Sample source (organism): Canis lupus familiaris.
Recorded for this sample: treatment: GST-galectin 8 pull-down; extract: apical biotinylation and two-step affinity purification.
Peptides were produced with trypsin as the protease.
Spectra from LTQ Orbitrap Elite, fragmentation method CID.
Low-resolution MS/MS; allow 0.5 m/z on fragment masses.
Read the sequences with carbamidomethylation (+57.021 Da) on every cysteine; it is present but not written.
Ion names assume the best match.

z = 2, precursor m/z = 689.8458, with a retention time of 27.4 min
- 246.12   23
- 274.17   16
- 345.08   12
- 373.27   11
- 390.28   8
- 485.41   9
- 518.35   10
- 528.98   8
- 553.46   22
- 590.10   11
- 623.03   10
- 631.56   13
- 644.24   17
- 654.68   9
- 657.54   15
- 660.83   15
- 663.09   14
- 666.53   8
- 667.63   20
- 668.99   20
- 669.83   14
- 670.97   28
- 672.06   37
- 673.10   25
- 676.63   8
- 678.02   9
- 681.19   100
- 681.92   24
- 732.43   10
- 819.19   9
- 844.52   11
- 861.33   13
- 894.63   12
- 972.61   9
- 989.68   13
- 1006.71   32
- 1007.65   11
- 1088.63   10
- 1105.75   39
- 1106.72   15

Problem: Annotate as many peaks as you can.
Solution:
* 390.28 = y3 +NEK
* 518.35 = y4 +K
* 631.56 = y5 +L
* 732.43 = y6 +T
* 1006.71 = y8 +CN
* 1105.75 = y9 +V
* 553.46 = y9^2
* 274.17 = b2 +CI
* 373.27 = b3 +V
* 989.68 = b8
* 844.52 = b7-NH3
* 972.61 = b8-NH3
* 681.19 = precursor-H2O^2
* 1007.65 = y8 M+1
* 1106.72 = y9 M+1

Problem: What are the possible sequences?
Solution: CIVCNTLKNEK
Confidence: almost certain